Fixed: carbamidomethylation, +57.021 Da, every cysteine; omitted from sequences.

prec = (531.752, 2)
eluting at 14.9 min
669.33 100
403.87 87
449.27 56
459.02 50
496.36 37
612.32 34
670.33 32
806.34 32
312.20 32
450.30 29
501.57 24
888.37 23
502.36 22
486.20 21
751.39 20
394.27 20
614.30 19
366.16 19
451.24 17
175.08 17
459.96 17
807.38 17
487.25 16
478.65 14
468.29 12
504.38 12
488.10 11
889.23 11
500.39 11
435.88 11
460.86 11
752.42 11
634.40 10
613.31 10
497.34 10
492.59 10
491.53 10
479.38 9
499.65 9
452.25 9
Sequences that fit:
1. AGQHGYHHR: 99%
Modified residues: none | Molecular formula: C45H63N19O12 | Calculated monoisotopic mass: 1061.4904 Da | Matched intensity: 62% | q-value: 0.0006 | Protein's organism: Trypanosoma cruzi | Precursor neutral mass: 1061.489 Da
What each peak is:
m/z 669.33: y5
m/z 403.87: y6(2+)
m/z 449.27: y3
m/z 496.36: y8(2+)
m/z 612.32: y4
m/z 670.33: y5+i
m/z 806.34: y6
m/z 312.20: y2
m/z 888.37: b8
m/z 751.39: b7
m/z 394.27: b4
m/z 614.30: b6
m/z 366.16: a4
m/z 175.08: y1
m/z 807.38: y6+i
m/z 889.23: b8+i
m/z 752.42: b7+i
m/z 613.31: y4+i

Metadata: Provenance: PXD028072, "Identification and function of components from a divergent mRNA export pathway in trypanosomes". The sample under study is from Trypanosoma cruzi Dm28c. Recorded for this sample: strain: Dm28c; treatment: pull-down bait TcSub2. Proteins were digested with trypsin. The instrument used was LTQ Orbitrap XL ETD. Fragment masses are of low resolution, good to about 0.5 m/z.